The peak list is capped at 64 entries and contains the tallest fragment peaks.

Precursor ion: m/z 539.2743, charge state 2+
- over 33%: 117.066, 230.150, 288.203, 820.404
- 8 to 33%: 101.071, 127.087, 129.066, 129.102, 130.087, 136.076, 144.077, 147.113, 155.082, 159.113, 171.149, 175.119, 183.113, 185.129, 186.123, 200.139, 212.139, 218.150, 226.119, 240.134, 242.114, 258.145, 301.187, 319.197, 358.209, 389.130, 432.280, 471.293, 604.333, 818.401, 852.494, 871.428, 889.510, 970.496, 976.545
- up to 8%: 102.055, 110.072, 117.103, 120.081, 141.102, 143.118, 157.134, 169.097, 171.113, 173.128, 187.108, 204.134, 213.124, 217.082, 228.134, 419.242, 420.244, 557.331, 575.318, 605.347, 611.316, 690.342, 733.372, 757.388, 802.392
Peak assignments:
| m/z | ion |
|---|---|
| 147.113 | y1 |
| 218.150 | y2 |
| 319.197 | y3 |
| 432.280 | y4 |
| 604.333 | y6 |
| 733.372 | y7 |
| 820.404 | y8 |
| 258.145 | b2 |
| 129.102 | y1-H2O |
| 130.087 | y1-NH3 |
| 200.139 | y2-H2O |
| 301.187 | y3-H2O |
| 802.392 | y8-H2O |
| 240.134 | b2-H2O |
| 117.066 | a1 |
| 230.150 | a2 |
| 389.130 | internal-SEGD |
| 102.055 | immonium E |
Potential peptides:
1. (cam)-SLSEGDLTAK, moderate
Precursor neutral mass: 1076.534 Da

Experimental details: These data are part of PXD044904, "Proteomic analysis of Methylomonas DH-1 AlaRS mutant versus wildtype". Sample species: Methylomonas sp. Sample conditions: strain: DH-1; material: cells; medium: nitrate mineral salts medium with 20% methane. Proteins were cut into peptides with trypsin. The mass spectrometer used was Q Exactive Plus, with HCD as the fragmentation method.